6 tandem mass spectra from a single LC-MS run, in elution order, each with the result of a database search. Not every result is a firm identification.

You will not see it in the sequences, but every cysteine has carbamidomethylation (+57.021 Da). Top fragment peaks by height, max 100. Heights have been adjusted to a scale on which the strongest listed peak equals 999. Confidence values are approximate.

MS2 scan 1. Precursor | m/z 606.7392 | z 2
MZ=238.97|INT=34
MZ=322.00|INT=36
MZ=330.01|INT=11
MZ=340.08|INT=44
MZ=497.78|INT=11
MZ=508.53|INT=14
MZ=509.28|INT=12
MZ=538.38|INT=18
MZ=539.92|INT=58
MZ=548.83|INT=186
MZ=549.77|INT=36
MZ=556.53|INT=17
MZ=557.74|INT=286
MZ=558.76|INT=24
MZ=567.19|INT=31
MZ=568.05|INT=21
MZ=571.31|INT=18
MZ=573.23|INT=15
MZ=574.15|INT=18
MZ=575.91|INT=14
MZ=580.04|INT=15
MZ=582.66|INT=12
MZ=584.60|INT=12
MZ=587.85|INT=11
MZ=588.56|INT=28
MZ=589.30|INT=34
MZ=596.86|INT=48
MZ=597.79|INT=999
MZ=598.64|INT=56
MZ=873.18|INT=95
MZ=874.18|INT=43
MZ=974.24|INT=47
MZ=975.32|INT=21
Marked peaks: precursor-H2O++ (597.79); precursor-H3PO4++ (557.74); y7 (873.18); y8 (974.24); b3 (340.08); y7 M+1 (874.18); b3-H2O (322.00); b2 (238.97); y8 M+1 (975.32)
Candidate: THTPS(ph)PTS(ph)PK
Probability: 65%
Next best: THTPSPT(ph)S(ph)PK (confidence 15%); THTPS(ph)PT(ph)SPK (confidence 10%)
Too few site-determining ions to place the modification firmly.
Source protein: Adenylyl cyclase-associated protein 2 (Cap2, Q9CYT6) | Location: 304-313 | Taxon: Mus musculus

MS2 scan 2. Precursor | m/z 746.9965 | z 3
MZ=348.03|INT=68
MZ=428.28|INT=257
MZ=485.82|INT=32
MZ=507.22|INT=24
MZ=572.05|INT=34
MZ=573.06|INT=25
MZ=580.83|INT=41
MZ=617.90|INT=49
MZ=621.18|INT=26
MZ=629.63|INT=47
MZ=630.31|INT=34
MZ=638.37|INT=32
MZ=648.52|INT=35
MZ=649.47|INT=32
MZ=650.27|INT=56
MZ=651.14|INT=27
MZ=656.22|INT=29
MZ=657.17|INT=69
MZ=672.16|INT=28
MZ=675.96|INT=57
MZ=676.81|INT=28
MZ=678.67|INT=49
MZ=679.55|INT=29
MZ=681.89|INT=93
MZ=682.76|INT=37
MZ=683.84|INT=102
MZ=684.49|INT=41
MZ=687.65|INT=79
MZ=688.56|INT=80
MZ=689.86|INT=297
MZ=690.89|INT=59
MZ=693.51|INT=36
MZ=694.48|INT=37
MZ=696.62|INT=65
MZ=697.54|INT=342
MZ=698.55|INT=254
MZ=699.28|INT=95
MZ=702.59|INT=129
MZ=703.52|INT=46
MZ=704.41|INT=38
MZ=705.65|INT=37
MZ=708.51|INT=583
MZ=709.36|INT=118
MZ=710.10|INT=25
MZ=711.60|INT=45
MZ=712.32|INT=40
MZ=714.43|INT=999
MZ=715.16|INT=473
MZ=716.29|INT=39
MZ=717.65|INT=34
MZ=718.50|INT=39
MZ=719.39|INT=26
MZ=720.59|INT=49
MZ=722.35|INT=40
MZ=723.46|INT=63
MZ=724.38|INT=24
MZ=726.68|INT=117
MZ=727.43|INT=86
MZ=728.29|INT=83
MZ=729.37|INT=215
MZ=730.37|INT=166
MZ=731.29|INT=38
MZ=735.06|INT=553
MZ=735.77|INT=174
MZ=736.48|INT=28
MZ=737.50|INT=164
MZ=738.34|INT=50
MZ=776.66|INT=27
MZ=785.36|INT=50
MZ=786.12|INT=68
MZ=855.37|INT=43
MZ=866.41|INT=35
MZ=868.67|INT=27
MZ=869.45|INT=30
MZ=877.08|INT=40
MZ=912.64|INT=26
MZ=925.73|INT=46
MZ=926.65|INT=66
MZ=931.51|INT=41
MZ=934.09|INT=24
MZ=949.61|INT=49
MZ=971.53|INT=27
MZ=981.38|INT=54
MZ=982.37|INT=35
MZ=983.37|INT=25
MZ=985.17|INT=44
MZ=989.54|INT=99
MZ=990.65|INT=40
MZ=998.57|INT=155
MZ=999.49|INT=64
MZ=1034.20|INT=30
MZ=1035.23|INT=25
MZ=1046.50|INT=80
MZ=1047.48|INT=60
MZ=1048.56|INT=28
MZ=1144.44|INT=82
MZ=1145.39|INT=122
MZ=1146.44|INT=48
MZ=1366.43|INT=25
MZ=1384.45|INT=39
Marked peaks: precursor-H3PO4+++ (714.43); y19+++ (689.86); b19++ (998.57); b13-H2O++ or y19-H2O+++ (683.84); b19-H2O++ (989.54); b19-H3PO4++ (949.61); y8 (855.37); b13 (1384.45); y5 (630.31); b10-H3PO4 (971.53)
Candidate: ATTDNS(ph)PSSKAEDGPAKEEPK
Probability: 90%
Next best: ATTDNSPS(ph)SKAEDGPAKEEPK (confidence 5%)
Too few site-determining ions to place the modification firmly.
Source protein: Neuromodulin (Gap43, P06837) | Location: 137-157 | Taxon: Mus musculus

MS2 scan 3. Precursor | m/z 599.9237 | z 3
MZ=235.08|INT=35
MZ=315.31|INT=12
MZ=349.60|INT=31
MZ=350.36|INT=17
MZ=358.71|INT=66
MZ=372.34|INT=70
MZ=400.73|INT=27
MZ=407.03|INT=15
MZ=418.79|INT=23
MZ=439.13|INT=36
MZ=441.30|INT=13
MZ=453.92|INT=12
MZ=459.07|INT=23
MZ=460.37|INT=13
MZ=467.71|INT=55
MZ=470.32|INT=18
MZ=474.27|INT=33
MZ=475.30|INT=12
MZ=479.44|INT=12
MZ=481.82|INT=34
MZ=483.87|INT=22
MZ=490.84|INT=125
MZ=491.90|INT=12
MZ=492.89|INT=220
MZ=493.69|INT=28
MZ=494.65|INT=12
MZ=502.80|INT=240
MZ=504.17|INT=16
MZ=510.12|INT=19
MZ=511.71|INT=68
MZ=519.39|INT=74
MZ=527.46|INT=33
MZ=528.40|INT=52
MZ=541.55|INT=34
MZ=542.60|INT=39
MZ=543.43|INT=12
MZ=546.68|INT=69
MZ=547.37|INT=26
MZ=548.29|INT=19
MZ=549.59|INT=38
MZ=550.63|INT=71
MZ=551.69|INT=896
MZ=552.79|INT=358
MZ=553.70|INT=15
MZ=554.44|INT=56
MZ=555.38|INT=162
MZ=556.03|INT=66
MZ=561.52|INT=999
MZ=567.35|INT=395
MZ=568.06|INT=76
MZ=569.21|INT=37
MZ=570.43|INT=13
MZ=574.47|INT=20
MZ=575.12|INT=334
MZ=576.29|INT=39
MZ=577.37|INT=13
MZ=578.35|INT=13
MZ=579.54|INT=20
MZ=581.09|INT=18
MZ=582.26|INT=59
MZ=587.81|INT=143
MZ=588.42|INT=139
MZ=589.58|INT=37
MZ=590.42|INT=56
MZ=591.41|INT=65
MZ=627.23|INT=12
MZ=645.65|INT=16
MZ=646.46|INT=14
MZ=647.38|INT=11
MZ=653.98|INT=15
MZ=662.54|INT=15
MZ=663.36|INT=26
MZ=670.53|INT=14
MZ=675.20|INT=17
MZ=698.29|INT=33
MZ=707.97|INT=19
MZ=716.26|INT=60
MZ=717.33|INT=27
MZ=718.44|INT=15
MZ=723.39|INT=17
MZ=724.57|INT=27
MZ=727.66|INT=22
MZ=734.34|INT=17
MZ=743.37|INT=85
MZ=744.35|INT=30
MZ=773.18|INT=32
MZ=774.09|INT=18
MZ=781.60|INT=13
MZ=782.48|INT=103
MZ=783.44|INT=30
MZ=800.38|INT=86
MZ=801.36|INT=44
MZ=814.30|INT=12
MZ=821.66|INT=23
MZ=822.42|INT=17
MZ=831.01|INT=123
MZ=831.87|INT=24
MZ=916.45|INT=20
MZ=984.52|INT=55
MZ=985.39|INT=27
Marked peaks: precursor-H3PO4+++ (567.35); y10++ (492.89); b9-H2O++ (490.84); y16++ (831.01); y15++ (782.48); y8 (800.38); y7 (743.37); b7-H3PO4++ (358.71); b7-H3PO4 (716.26); y10 (984.52); y8 M+1 (801.36); b2 (235.08); y4 (474.27); y7 M+1 (744.35); y10 M+1 (985.39); b7-H3PO4 M+1 (717.33); y8++ (400.73); b4 (459.07); y4 M+1 (475.30)
Candidate: HPSHSTS(ph)PSGPGDEVAR
Probability: 90%
Next best: HPSHS(ph)TSPSGPGDEVAR (confidence 5%)
Too few site-determining ions to place the modification firmly.
Source protein: Arfaptin-2 (Arfip2, Q8K221) | Location: 70-86 | Taxon: Mus musculus

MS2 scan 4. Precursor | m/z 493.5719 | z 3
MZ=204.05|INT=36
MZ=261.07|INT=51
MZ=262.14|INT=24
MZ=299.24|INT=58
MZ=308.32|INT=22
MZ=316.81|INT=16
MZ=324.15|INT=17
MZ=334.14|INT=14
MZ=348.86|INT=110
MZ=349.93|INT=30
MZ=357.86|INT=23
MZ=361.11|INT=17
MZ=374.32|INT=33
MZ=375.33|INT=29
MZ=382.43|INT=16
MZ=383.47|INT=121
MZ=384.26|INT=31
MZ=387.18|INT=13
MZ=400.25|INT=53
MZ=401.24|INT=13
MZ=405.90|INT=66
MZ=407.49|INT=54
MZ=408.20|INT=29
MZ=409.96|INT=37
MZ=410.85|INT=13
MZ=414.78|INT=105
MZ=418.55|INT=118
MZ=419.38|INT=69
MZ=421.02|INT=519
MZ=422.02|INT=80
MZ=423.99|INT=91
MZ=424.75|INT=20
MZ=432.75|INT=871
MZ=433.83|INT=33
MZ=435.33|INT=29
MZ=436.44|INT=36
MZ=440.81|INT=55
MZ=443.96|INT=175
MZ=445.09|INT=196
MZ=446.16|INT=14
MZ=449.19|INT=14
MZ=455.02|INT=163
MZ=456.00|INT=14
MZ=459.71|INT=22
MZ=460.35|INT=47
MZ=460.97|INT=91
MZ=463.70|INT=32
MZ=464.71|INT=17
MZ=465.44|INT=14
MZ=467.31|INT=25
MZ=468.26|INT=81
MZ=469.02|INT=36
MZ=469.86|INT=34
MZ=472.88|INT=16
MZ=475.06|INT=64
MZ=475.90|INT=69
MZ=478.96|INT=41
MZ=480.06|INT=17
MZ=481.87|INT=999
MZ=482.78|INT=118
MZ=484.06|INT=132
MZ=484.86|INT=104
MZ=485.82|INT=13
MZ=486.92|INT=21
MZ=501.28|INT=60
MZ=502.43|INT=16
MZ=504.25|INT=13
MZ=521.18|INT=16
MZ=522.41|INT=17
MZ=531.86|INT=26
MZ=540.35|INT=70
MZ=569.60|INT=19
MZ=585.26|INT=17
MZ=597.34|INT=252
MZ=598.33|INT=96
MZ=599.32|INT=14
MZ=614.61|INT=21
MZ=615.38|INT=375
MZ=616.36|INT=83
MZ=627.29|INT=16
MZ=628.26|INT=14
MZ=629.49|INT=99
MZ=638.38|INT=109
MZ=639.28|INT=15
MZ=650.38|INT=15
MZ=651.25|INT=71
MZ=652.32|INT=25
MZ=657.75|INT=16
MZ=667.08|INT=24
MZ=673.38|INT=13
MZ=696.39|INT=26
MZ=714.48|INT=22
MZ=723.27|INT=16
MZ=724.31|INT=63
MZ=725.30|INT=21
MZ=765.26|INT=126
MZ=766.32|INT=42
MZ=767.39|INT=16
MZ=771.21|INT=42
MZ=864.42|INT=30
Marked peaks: b7++ (432.75); b3 (421.02); y6 (615.38); y6-H2O (597.34); b6 (765.26); y7-H2O++ (348.86); b11++ (638.38); y8++ (414.78); b11-H2O++ (629.49); y6-H2O M+1 (598.33); precursor-H3PO4+++ (460.97); y6 M+1 (616.36); b3 M+1 (422.02); b5 (651.25); y5 (501.28); b8-H3PO4++ (440.81); y4 (400.25); y2 (204.05); b7 (864.42); b5 M+1 (652.32); y7++ (357.86); y6++ (308.32); y7 (714.48); y5 M+1 (502.43); y4 M+1 (401.24)
Candidate: RS(ph)PTENVNTPVGK
Probability: 90%
Next best: RSPT(ph)ENVNTPVGK (confidence 5%)
Too few site-determining ions to place the modification firmly.
Source protein: MAP kinase-activating death domain protein (Madd, Q80U28) | Location: 1057-1069 | Taxon: Mus musculus

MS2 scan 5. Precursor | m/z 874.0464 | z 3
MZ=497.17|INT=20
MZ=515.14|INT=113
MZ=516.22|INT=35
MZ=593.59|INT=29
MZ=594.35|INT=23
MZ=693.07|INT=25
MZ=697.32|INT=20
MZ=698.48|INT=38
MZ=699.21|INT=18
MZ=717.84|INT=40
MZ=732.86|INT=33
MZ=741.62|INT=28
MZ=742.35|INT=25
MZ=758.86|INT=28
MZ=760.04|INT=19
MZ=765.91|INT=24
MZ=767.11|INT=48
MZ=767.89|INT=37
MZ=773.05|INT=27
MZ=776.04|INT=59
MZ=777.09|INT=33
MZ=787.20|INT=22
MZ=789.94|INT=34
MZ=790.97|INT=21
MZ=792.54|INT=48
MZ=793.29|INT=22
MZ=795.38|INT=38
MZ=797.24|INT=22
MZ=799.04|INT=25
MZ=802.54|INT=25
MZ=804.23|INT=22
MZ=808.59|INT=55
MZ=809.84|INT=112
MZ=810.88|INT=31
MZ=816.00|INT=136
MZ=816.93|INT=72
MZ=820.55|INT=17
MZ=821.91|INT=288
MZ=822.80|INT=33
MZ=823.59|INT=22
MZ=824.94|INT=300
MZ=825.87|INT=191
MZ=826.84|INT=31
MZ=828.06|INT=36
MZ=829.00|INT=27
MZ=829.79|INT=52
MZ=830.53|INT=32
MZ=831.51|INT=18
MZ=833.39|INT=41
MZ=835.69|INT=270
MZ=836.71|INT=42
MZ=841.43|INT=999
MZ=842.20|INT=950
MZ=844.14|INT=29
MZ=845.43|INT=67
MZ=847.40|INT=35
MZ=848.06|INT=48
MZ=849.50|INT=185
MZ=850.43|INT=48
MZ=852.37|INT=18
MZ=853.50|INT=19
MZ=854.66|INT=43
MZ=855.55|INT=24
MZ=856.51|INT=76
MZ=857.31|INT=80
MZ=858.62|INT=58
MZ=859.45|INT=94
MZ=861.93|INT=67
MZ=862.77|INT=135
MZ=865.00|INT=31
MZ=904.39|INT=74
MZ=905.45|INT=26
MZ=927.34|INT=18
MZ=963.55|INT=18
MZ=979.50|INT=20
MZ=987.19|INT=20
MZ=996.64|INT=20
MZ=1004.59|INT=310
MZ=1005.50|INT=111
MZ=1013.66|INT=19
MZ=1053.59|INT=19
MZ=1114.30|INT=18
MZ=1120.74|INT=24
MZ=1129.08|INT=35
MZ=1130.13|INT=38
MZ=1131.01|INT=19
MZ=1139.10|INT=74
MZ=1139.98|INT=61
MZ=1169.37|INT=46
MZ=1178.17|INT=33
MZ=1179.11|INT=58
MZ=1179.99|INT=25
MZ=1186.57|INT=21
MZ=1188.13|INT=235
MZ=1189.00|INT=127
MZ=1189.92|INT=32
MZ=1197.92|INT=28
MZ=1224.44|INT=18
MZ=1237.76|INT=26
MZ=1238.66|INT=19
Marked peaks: precursor-H3PO4+++ (841.43); b19-H3PO4++ (1004.59); b22++ (1188.13); y5 (515.14); y16-H3PO4++ (809.84); b22-H3PO4++ (1139.10); b8 (904.39); b7 (833.39); y5 M+1 (516.22); b8 M+1 (905.45); y8-H3PO4 (742.35); b11 (1186.57)
Candidate: HQEETAHAPGQPLHCSTGS(ph)PGDVK
Probability: 75%
Next best: HQEETAHAPGQPLHCS(ph)TGSPGDVK (confidence 15%); HQEETAHAPGQPLHCST(ph)GSPGDVK (confidence 10%)
Too few site-determining ions to place the modification firmly.

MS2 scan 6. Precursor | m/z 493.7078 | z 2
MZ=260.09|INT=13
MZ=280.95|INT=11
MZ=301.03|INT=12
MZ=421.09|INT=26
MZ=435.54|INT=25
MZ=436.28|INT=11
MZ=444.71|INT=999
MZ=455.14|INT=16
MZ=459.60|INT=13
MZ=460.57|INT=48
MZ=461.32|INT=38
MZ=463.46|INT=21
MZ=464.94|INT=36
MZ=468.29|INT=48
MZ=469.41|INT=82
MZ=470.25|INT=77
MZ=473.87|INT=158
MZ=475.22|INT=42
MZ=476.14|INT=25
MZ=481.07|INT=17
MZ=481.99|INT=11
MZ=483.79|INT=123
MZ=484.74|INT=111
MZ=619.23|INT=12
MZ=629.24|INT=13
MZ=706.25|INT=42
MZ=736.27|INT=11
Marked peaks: precursor-H3PO4++ (444.71); y6 (706.25); b4-H2O (464.94); b6-H3PO4 (629.24)
Candidate: S(ph)LSDEDLK
Probability: 70%
Next best: T(ph)VSEDDLK (confidence 20%)
More than one sequence is compatible with the scan.

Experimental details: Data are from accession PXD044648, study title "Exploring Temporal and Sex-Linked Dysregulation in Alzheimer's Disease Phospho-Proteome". The sample was prepared from Mus musculus. Hippocampus lysed in 2% SDS with protease/phosphatase inhibitors, FASP digestion with LysC/trypsin, C18 desalting, TiO2 phosphopeptide enrichment; 300 ng injected, randomized; NanoAcquity UPLC with Orbitrap Elite LC-MS/MS. Recorded for this sample: material: hippocampus; time: 9 months of age; extract: TiO2-enriched phosphopeptides. The protease here was trypsin. Fragmentation by CID; spectra measured on LTQ Orbitrap Elite. Fragment m/z values are accurate only to about 0.5.